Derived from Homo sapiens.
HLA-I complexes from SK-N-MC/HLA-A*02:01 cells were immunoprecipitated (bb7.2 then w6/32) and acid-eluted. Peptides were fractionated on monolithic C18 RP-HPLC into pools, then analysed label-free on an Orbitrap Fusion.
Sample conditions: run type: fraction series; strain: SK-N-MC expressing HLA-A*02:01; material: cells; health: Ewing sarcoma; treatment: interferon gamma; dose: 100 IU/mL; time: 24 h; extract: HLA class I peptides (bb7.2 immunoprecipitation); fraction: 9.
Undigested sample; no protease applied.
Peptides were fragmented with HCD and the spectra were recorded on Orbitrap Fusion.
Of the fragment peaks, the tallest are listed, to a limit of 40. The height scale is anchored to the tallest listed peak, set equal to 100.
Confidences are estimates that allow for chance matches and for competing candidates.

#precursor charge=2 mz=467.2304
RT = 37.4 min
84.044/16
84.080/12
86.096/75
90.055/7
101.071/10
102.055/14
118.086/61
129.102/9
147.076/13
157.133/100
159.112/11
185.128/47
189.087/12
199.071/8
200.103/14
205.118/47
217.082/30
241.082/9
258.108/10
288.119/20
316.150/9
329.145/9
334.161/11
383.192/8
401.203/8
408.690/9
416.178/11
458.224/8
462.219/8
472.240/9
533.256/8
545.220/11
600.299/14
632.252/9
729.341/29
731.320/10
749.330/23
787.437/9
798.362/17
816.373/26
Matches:
1) AISEAQESV (prob. 99%)
Modifications: none
Mass error: +1.2 ppm
Matched intensity: 87%
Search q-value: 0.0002
From protein: Zinc finger CCCH domain-containing protein 14 (ZC3H14, Q6PJT7)
Position in protein: 358-366
Species: Homo sapiens
Measured neutral mass: 932.446 Da
Order taken from the database: A1-I2, S3-E4
Fragment assignments:
y1	118.086
y2	205.118
y3	334.161
y4	462.219
y5	533.256
y7	749.330
b2	185.128
b4	401.203
b5	472.240
b6	600.299
b7	729.341
b8	816.373
y3-18	316.150
y7-18	731.320
b4-18	383.192
b8-18	798.362
a2	157.133
precursor-18^2+	458.224
internal-SE-28	189.087
internal-SE-18	199.071
internal-AQ	200.103
internal-SE	217.082
internal-QE	258.108
internal-SEA	288.119
internal-EAQ	329.145
internal-SEAQ	416.178
imm E-18	84.044
imm L/I	86.096
imm Q	101.071
imm E	102.055